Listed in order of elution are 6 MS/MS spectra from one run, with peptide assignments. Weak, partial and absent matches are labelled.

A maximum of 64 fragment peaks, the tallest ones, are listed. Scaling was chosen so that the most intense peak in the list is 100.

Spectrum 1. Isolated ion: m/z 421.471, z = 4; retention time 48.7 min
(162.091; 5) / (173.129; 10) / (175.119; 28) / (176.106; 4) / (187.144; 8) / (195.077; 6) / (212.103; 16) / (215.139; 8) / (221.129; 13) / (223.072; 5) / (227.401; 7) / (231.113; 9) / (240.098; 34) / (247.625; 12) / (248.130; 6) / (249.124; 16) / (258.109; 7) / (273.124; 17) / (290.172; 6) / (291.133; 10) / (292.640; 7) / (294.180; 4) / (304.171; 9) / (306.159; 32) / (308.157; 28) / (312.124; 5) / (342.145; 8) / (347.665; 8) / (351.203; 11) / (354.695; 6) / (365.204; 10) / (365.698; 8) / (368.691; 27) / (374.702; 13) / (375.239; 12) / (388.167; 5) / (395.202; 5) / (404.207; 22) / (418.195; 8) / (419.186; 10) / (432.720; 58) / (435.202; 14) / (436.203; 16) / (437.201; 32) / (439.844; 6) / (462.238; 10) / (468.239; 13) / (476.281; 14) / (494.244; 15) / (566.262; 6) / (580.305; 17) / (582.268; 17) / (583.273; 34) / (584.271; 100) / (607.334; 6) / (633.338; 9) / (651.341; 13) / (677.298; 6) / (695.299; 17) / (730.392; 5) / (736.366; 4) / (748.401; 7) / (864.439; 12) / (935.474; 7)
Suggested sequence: RAHELEAGAPATQGFK (0.99)
Modified residues: none
Calculated mass: 1681.8536 Da
Intensity explained: 38%
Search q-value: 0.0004
Source protein: DNA-directed RNA polymerase subunit omega (rpoZ, Q04J38)
Matched peaks: 176.11 is y3^2 | 240.10 is internal EAG-18 | 247.63 is b4^2 | 258.11 is internal EAG | 294.18 is y2 | 304.17 is b5^2 | 351.20 is y3 | 365.20 is b3 | 365.70 is y7-18^2 | 368.69 is b6^2 | 374.70 is y7^2 | 395.20 is b7-18^2 | 404.21 is b7^2 | 432.72 is b8^2 | 462.24 is y4-17 | 468.24 is b9^2 | 494.24 is b4 | 580.31 is y5 | 607.33 is b5 | 633.34 is y6-18 | 651.34 is y6 | 730.39 is y7-18 | 736.37 is b6 | 748.40 is y7 | 864.44 is b8 | 935.47 is b9

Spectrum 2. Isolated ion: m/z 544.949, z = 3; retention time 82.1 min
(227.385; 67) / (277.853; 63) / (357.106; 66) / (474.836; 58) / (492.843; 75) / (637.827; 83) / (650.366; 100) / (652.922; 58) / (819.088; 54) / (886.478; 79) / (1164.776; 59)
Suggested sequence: TGSITEASHVFQISR (0.60)
Matched peaks: 637.83 is y11^2 | 650.37 is y5 | 886.48 is y7

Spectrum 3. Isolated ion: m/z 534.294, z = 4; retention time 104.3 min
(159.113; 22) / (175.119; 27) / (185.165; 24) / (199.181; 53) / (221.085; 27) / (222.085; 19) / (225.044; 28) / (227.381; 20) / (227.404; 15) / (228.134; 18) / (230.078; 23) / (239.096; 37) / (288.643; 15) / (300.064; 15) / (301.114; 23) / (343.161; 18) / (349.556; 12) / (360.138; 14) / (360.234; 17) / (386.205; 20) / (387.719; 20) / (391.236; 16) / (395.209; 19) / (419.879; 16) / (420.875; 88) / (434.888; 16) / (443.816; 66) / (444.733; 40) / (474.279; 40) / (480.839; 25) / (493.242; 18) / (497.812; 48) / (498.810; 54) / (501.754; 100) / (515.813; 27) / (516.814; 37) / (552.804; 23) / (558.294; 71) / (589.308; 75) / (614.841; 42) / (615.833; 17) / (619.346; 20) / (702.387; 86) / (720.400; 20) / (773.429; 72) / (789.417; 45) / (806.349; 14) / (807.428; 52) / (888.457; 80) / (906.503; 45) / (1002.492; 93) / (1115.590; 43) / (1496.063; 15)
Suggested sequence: KYVIDTSVILNDALDNGKR (0.99)
Modified residues: none
Calculated mass: 2133.1430 Da
Intensity explained: 58%
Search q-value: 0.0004
Source protein: Adenylosuccinate synthetase (purA, Q04N48)
Matched peaks: 175.12 is y1 | 228.13 is internal LN | 230.08 is internal ND | 301.11 is internal NDA | 343.16 is internal LND | 360.23 is y3 | 391.24 is b3 | 395.21 is b7-18^2 | 444.73 is y8^2 | 474.28 is y4 | 493.24 is y9-17^2 | 501.75 is y9^2 | 558.29 is y10^2 | 589.31 is y5 | 614.84 is y11^2 | 619.35 is b5 | 702.39 is y6 | 720.40 is b6 | 773.43 is y7 | 789.42 is b7-18 | 807.43 is b7 | 888.46 is y8 | 906.50 is b8 | 1002.49 is y9 | 1115.59 is y10

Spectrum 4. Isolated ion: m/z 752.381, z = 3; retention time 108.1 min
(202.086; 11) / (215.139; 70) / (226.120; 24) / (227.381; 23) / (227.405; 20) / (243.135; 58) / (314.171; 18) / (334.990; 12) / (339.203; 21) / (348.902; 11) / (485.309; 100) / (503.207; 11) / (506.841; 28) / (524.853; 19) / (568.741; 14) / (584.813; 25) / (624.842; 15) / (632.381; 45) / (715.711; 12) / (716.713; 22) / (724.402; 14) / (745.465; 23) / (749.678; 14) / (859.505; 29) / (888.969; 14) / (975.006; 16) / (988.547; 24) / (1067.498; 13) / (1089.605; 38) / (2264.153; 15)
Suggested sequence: LEAM[+15.9949]TDDKFVTENIFPQIK (0.90)
Modified residues: oxidation on M4
Calculated mass: 2254.1191 Da
Intensity explained: 61%
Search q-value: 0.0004
Source protein: Glutamate--tRNA ligase (gltX, Q04IA3)
Matched peaks: 215.14 is a2 | 226.12 is internal PQ | 243.14 is b2 | 314.17 is b3 | 339.20 is internal PQI | 485.31 is y4 | 632.38 is y5 | 745.47 is y6 | 859.51 is y7 | 888.97 is y15-18^2 | 988.55 is y8 | 1089.61 is y9

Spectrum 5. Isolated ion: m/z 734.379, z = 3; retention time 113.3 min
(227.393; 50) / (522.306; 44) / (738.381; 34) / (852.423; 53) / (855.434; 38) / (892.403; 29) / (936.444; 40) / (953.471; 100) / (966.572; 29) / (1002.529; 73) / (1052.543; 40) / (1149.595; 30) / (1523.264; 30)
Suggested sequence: KVQLVGDDFFVTNTDYLAR (0.90)
Modified residues: none
Calculated mass: 2200.1164 Da
Intensity explained: 70%
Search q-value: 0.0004
Source protein: Enolase (eno, Q04KG2)
Matched peaks: 522.31 is y4 | 738.38 is y6 | 852.42 is y7 | 936.44 is y8-17 | 953.47 is y8 | 1002.53 is b9 | 1052.54 is y9 | 1149.60 is b10

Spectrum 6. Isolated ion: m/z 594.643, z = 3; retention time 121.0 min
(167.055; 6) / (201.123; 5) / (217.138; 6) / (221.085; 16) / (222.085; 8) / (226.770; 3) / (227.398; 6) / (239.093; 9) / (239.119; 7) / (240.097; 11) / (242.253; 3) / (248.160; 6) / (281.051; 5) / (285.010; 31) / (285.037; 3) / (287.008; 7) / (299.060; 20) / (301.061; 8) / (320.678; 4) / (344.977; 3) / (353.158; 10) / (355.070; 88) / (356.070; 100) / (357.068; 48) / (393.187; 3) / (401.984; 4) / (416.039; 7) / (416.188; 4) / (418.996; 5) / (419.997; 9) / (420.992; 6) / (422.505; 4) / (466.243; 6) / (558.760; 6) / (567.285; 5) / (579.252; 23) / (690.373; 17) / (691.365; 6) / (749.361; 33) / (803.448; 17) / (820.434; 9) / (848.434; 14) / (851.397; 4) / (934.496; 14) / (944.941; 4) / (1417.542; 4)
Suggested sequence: RSDGYIGVMIDDLVTK (0.90)
Modified residues: none
Calculated mass: 1780.9029 Da
Intensity explained: 22%
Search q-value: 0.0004
Source protein: tRNA uridine 5-carboxymethylaminomethyl modification enzyme MnmG (mnmG, Q04MU9)
Matched peaks: 248.16 is y2 | 416.19 is b4 | 579.25 is b5 | 690.37 is y6 | 749.36 is b7 | 803.45 is y7 | 820.43 is a8 | 848.43 is b8 | 934.50 is y8

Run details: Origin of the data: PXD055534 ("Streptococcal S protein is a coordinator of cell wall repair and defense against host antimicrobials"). Organism of origin: Streptococcus pneumoniae D39. The study examines how the conserved streptococcal S protein (Ess) coordinates cell wall repair and modification in Streptococcus pneumoniae. Proteins interacting with the S protein were identified by GFP-Trap pull-down of a GFP-Ess fusion strain compared with a strain expressing GFP alone as a negative control, followed by LC-MS/MS. Cells grown in C+Y to OD600 0.2, detergent lysis and sonication, GFP-Trap pull-down; on-bead miST digestion (deoxycholate, chloroacetamide, Trypsin/LysC), SCX desalting; LC-MS/MS on Orbitrap Exploris 480. The sample: strain: D39; material: cell lysate; medium: C+Y medium; time: exponential phase (OD600 0.2); extract: GFP-Trap pull-down. Digested with trypsin. Acquisition was done on Orbitrap Exploris 480.